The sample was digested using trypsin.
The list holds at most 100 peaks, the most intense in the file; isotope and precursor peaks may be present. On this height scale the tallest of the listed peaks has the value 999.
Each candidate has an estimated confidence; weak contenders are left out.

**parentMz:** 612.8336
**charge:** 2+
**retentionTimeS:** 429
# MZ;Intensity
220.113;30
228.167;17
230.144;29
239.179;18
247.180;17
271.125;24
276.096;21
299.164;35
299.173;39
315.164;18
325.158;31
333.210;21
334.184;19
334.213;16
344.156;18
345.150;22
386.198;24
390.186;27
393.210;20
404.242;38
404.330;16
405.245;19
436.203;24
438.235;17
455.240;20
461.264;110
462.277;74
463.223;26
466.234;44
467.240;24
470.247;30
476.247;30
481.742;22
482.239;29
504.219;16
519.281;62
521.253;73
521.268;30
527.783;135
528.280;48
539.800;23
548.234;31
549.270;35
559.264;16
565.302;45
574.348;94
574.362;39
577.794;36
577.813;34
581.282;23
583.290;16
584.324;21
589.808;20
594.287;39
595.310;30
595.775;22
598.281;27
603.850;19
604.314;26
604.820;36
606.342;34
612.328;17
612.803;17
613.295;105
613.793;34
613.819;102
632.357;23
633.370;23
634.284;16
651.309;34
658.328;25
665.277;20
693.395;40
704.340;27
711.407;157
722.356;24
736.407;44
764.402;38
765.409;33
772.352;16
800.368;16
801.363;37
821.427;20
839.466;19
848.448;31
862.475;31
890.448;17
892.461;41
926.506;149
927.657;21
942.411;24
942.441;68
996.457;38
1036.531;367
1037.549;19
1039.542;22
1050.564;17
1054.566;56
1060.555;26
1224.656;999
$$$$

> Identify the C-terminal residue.
Lysine, written K.

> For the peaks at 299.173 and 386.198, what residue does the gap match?
The difference is 87.025, which corresponds to serine (S), residue mass 87.032.

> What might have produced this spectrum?
GIQSQHIGASVK [99%]

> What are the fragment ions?
1224.656 parent, 1036.531 y10-H2O, 711.407 y7, 926.506 y9, 527.783 y10(2+), 461.264 y5, 519.281 y10-NH3(2+), 1054.566 y10, 528.280 y10(2+) isotope, 736.407 a7, 892.461 b9, 693.395 y7-H2O, 574.362 y6, 299.173 b3, 404.242 y4, 764.402 b7, 604.820 parent-NH3(2+) isotope, 651.309 b6, 765.409 b7 isotope, 1060.555 b11-H2O, 604.314 parent-NH3(2+), 386.198 b4, 481.742 b10-NH3(2+), 333.210 y3, 584.324 y11(2+), 821.427 b8, 455.240 y9-NH3(2+), 405.245 y4 isotope, 839.466 y8, 1037.549 y10-NH3, 344.156 int. QSQ, 315.164 int. GASV, 634.284 b6-NH3

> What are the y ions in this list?
y3, y4, y5, y6, y7, y8, y9, y10 and y11.

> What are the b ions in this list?
b3, b4, b6, b7, b8 and b9.

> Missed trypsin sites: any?
Missed sites: 0.

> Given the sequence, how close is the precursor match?
A theoretical m/z of 612.8384 puts the error at -7.8 ppm.